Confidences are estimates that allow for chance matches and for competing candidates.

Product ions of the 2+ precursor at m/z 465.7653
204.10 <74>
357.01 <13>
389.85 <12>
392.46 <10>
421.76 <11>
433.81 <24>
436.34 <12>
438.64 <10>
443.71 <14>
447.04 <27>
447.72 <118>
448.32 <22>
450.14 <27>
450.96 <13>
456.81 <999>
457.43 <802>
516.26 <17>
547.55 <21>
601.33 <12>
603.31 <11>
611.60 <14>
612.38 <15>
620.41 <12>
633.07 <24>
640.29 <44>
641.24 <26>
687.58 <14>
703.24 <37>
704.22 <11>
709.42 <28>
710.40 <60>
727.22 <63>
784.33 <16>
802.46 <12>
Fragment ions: 456.81: prec-H2O^2 | 457.43: prec-NH3^2 | 204.10: y_2 | 727.22: b_6 | 703.24: y_6 | 704.22: y_6 M+1
Candidate: QVEKLEGK [95%]
Error: -2.3 ppm
Matched intensity: 76%
Bonds covered: 2 of 7
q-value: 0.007
Protein's organism: Desulfovibrio falkowii
Residues whose order the peaks leave open: Q1-V2, E3-E6, G7-K8

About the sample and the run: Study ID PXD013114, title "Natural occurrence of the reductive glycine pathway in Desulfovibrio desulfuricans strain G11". Sample origin: Desulfovibrio falkowii. Sample conditions: strain: G11 (DSM 7057); material: cells; medium: heterotrophic (acetate/H2/CO2/sulphate); time: late exponential phase. Proteins were proteolysed with trypsin. Instrument: LTQ Orbitrap; fragmentation: CID. Fragment m/z values are accurate only to about 0.5.